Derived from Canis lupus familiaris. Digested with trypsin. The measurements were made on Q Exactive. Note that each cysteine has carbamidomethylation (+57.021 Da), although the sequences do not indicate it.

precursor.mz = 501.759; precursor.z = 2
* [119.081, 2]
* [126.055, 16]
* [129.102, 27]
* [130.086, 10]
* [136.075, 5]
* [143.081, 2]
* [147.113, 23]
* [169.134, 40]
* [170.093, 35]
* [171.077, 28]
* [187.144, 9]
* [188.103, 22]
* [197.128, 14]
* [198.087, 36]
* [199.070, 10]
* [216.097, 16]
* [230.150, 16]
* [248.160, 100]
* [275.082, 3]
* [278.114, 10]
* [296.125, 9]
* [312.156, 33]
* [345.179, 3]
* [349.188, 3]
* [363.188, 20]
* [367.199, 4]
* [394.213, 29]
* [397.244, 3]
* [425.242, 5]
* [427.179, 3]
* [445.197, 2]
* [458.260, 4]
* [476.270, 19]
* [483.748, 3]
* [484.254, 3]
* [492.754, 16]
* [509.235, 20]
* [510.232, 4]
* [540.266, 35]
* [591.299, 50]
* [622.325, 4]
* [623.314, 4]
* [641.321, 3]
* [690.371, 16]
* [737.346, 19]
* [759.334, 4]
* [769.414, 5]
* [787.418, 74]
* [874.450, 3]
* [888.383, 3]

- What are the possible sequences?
  1. QSPVDIDTK (firm, 99%)

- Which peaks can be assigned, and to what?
  129.102 = y1-H2O; 130.086 = y1-NH3; 147.113 = y1; 169.134 = int(PV-CO); 188.103 = a2; 197.128 = int(PV); 198.087 = b2-H2O; 199.070 = b2-NH3; 216.097 = b2; 230.150 = y2-H2O; 248.160 = y2; 296.125 = b3-NH3; 312.156 = int(PVD); 345.179 = y3-H2O; 363.188 = y3; 394.213 = y7(2+); 425.242 = int(PVDI); 458.260 = y4-H2O; 476.270 = y4; 492.754 = prec-H2O(2+); 509.235 = b5-H2O; 540.266 = int(PVDID); 591.299 = y5; 622.325 = b6-H2O; 690.371 = y6; 737.346 = b7-H2O; 769.414 = y7-H2O; 787.418 = y7; 874.450 = y8

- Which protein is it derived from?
  Carbonic anhydrase 2 (CA2, P00921, Bos taurus), residues 28 to 36 (not unique: other genes encoding it, 1).

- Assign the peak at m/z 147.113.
  Ion y1 is the peak at m/z 147.113: the last residue (K), charge 1+.